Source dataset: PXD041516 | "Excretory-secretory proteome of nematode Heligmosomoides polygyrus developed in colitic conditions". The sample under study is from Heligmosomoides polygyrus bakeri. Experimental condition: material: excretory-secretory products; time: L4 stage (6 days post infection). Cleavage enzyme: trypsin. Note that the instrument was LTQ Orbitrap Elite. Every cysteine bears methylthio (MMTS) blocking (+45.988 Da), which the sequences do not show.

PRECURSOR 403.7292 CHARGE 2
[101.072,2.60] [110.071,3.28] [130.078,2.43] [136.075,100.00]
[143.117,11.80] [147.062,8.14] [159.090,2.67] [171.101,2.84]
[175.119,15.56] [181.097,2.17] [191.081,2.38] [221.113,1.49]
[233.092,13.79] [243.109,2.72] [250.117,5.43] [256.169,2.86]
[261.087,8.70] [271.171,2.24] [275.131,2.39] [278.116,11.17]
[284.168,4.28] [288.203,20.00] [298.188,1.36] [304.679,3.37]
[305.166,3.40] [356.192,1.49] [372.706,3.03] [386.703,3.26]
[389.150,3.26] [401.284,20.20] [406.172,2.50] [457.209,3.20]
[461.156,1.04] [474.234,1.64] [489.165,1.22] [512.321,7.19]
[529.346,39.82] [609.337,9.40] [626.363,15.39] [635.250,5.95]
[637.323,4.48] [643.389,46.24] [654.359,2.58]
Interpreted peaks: 175.119 -> y1 +R; 288.203 -> y2 +L; 401.284 -> y3 +I; 529.346 -> y5 +AG; 278.116 -> b2 +NY; 406.172 -> b4 +AG; 512.321 -> y5-NH3; 261.087 -> b2-NH3; 389.150 -> b4-NH3; 250.117 -> a2; 136.075 -> imm Y
ID: NYAGILR, very likely, 85%
Chemical formula: C36H59N11O10
Theoretical neutral mass: 805.4446 Da
Mass error: -1.0 ppm
Bonds covered: 4 of 6
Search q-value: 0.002
Source protein: Beta-glucuronidase (HPBE_LOCUS13996, A0A183FZ52)
Location: 204-210
Neutral mass: 805.444 Da
Residues the ladder does not order: N1-Y2, A3-G4